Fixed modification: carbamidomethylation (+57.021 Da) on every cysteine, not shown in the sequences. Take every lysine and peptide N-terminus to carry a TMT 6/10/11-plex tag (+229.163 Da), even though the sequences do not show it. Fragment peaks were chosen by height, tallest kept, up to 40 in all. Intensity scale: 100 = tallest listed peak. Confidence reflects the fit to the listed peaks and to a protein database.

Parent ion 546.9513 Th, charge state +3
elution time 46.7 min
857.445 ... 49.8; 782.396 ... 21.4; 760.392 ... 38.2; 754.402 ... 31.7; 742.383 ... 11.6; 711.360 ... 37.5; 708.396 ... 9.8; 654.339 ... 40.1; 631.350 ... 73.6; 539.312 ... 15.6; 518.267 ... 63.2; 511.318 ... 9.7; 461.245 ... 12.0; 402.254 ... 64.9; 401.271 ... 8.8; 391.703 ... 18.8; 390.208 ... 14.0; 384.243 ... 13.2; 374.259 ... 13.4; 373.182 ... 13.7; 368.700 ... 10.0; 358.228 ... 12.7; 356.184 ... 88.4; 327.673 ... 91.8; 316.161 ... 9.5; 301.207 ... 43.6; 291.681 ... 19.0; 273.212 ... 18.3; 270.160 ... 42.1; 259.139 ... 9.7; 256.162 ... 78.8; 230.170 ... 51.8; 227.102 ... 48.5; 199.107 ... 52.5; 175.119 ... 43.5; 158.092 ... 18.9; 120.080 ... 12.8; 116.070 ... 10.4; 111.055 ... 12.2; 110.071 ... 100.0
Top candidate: ATHDGAPELGAGGTR - 0.99
Modifications: only the fixed ones
Taxon: Homo sapiens
Observed mass: 1637.832 Da
Fragment matches:
imm H 110.071
y1-NH3 158.092
y1 175.119
int PE-CO 199.107
int PE 227.102
cleaved tag 230.170
y2-NH3 259.139
b3²⁺ 270.160
a1 273.212
b1 301.207
y3-NH3 316.161
b4²⁺ 327.673
b5²⁺ 356.184
y4-NH3 373.182
a2 374.259
b2-H2O 384.243
y4 390.208
b6²⁺ 391.703
b2 402.254
y5 461.245
a3 511.318
y6 518.267
b3 539.312
y7 631.350
b4 654.339
b5 711.360
y8-H2O 742.383
a6 754.402
y8 760.392
b6 782.396
y9 857.445

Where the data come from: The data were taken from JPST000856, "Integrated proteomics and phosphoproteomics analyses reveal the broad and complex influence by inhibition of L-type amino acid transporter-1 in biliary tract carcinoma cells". The sample comes from Homo sapiens. Experimental condition: strain: KKU-100; material: biliary tract cancer cells; extract: whole proteome. The proteins underwent trypsin digestion. The instrument in this experiment was Q Exactive.